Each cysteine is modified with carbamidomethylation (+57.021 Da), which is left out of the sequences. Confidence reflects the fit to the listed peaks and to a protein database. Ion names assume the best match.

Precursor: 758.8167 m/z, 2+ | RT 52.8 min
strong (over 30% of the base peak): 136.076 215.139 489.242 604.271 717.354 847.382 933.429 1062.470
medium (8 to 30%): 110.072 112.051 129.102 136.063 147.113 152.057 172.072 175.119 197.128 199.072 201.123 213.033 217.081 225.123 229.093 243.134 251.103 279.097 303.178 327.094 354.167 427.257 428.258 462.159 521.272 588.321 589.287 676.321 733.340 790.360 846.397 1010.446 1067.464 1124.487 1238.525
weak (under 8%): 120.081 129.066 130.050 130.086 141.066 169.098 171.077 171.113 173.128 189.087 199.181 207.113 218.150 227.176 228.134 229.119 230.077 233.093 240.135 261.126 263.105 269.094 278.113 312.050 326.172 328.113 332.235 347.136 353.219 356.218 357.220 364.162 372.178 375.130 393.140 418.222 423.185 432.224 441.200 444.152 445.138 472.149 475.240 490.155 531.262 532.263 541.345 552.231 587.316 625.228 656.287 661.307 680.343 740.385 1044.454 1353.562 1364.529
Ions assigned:
m/z 418.222: y(3)
m/z 475.240: y(4)
m/z 532.263: y(5)
m/z 589.287: y(6)
m/z 676.321: y(7)
m/z 733.340: y(8)
m/z 790.360: y(9)
m/z 847.382: y(10)
m/z 1010.446: y(11)
m/z 1067.464: y(12)
m/z 1124.487: y(13)
m/z 1238.525: y(14)
m/z 1353.562: y(15)
m/z 279.097: b(2)
m/z 393.140: b(3)
m/z 375.130: b(3)-18
m/z 490.155: b(5)-17
m/z 251.103: a(2)
m/z 172.072: internal GGG
m/z 229.093: internal NGG
m/z 278.113: internal GGY
m/z 136.076: immonium Y
Likeliest peptide: YDNGGYGGGSGGGGRW
Confidence: 99%
Formula: C64H85N21O23; Calculated mass: 1515.6127 Da; Precursor mass error: +4.0 ppm; Share of listed intensity explained: 33%; Protein: RNA helicase (ddx-17, Q9XUW5); Residues the ladder does not order: G14-W16

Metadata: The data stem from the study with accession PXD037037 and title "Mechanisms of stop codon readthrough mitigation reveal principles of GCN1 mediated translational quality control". The study covers Caenorhabditis elegans and Homo sapiens. Enzyme: trypsin. Fragmentation by HCD; spectra measured on Q Exactive HF.